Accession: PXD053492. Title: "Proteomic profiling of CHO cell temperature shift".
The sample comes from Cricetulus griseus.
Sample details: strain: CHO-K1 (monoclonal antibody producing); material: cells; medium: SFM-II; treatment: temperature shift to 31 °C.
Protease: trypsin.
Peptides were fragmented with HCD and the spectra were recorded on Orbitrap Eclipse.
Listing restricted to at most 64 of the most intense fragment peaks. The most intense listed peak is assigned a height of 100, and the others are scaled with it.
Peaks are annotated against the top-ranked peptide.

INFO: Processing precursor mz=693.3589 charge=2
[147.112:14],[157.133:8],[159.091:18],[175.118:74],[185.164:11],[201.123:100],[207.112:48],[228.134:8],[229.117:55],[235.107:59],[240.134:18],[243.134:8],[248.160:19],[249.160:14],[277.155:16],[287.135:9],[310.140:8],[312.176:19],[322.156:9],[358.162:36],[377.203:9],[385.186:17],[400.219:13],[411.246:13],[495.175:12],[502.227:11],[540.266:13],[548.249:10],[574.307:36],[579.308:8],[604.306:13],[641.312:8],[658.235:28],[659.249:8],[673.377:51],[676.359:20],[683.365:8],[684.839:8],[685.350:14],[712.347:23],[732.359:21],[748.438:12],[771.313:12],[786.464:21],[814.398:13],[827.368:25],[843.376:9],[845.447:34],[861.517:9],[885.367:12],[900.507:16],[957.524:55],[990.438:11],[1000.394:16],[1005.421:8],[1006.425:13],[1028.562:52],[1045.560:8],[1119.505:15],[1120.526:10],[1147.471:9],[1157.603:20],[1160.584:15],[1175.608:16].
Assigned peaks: 175.118 is y1 +R | 312.176 is y2 +H | 411.246 is y3 +V | 574.307 is y4 +Y | 673.377 is y5 +V | 786.464 is y6 +I | 900.507 is y7 +N | 957.524 is y8 +G | 1028.562 is y9 +A | 1157.603 is y10 +E | 579.308 is y10(2+) | 229.117 is b2 +DL | 358.162 is b3 +E | 201.123 is a2 | 684.839 is parent-NH3(2+) | 228.134 is NI internal | 243.134 is LE internal
Peptide matches:
* DLEAGNIVYVHR (prob. 99%)
Mods: none
Cleavages seen: 10 of 11
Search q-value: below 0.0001
Order taken from the database: D1-L2